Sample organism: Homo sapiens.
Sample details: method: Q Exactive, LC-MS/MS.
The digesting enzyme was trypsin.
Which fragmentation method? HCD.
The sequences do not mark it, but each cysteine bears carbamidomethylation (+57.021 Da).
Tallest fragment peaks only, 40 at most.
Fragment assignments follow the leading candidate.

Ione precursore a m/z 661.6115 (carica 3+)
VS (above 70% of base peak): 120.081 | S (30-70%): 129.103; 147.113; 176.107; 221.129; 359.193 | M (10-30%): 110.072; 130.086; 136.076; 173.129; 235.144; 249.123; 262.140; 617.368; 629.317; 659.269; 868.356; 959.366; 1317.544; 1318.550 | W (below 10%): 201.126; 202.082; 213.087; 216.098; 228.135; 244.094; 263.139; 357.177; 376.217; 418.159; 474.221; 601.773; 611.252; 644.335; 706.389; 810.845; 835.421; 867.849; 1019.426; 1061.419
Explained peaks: y1 = 147.113 | y2 = 262.140 | y3 = 359.193 | y4 = 474.221 | y8 = 1019.426 | y11 = 1317.544 | y11²⁺ = 659.269 | y14²⁺ = 810.845 | y15²⁺ = 867.849 | b2 = 249.123 | y1-H2O = 129.103 | y1-NH3 = 130.086 | a2 = 221.129 | internal NS = 202.082 | internal DP = 213.087 | internal TN = 216.098 | internal TNSN(deam) = 418.159 | H immonium = 110.072 | F immonium = 120.081 | Y immonium = 136.076 | y15²⁺ iso1 = 868.356
Proposed peptide: FTNSN(deam)TPNSYNHMDPDK
Confidence: leaning
Alternative assignments: FTN(deam)SNTPNSYNHMDPDK - doubtful; FTNSNTPN(deam)SYNHMDPDK - doubtful
Positional isomers that this scan does not fully resolve.
Source protein: Torsin-1A-interacting protein 1 (TOR1AIP1, Q5JTV8); Location: 540-556